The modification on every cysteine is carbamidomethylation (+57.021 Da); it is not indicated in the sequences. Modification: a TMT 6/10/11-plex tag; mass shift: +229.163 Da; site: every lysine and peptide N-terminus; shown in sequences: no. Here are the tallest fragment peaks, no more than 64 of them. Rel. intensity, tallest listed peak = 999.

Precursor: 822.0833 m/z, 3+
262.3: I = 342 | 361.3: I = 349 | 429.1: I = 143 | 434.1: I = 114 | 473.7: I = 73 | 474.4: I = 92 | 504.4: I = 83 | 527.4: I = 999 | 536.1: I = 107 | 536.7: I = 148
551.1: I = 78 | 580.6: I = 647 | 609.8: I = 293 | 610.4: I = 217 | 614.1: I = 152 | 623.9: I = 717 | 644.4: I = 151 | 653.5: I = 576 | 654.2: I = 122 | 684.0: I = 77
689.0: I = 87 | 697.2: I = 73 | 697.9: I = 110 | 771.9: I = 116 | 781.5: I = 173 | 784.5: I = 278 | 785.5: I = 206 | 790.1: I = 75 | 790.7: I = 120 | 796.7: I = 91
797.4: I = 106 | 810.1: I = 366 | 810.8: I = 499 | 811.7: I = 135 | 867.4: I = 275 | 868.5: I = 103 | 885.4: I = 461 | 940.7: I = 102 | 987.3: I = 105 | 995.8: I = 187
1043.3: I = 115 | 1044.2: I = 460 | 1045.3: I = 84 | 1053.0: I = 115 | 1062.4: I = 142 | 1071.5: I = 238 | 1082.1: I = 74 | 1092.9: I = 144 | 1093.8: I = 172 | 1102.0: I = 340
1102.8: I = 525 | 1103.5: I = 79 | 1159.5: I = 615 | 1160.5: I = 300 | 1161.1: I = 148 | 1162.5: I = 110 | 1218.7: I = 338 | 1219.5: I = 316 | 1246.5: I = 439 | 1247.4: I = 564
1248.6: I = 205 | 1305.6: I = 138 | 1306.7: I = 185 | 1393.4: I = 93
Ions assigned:
262.3 y2 +SR
361.3 y3 +V
474.4 y4 +L
1062.4 y9
1159.5 y10 +P
580.6 y10(2+)
1246.5 y11 +S
623.9 y11(2+)
697.2 y12(2+) +F
790.7 y13(2+) +W
614.1 b4
784.5 b6 +GL
885.4 b7 +T
1071.5 b8 +W
1218.7 b9 +F
1305.6 b10 +S
653.5 b10(2+)
1053.0 b17(2+)
1102.0 b18(2+) +V
781.5 y13-18(2+)
867.4 b7-18
644.4 b10-18(2+)
868.5 b7-18 iso1
1160.5 y10 iso1
Leading candidate: GQAQGLTWFSPDEDQTLVSR
Reliability: high
Calculated mass: 2463.2233 Da | Mass error: +1.9 ppm | Explained intensity: 48% | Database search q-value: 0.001 | Protein match: ATP-dependent zinc metalloprotease FtsH (ftsH, B1X3W1) | Protein positions: 467-486

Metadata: Organism: Paulinella chromatophora. Conditions of this sample: material: cells; channels: 10 differential centrifugation fractions plus whole cell lysate. Protease used: trypsin. Fragmentation by CID; spectra measured on Orbitrap Fusion Lumos. Fragment m/z values are accurate only to about 0.5.